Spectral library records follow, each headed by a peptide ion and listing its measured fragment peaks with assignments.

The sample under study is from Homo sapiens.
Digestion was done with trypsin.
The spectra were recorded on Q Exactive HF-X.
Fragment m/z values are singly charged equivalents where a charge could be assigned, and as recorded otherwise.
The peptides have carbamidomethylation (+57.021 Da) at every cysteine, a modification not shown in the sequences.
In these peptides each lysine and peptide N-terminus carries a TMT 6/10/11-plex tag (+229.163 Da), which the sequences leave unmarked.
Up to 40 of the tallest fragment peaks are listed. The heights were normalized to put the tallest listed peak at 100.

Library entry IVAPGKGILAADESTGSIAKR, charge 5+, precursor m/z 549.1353
157.133 4
175.119 7 y1
230.170 24 whole tag
245.077 5 internal DE
315.260 5 a1
343.254 10 b1
376.276 6
442.323 16 b2
512.340 7 internal PGK
512.850 11 b6++
513.360 37 b3
536.533 8
536.733 6
569.361 17 internal PGKG
586.388 5 y3-NH3
654.450 22 b9++
860.552 13 y6
961.599 15 y7
1048.632 39 y8
1053.720 6 a7
1081.714 100 b7
1097.682 15
1148.794 4
1159.663 8 y9-H2O
1166.804 38 a8
1177.675 32 y9
1194.798 75 b8
1292.702 42 y10
1307.885 30 b9
1345.728 4 y11-H2O
1363.739 38 y11
1378.921 12 b10
1416.767 4 y12-H2O
1434.777 33 y12
1547.861 10 y13
1564.985 5 b12
2382.538 6
2451.554 5
2469.571 9
2520.505 17
How sure: high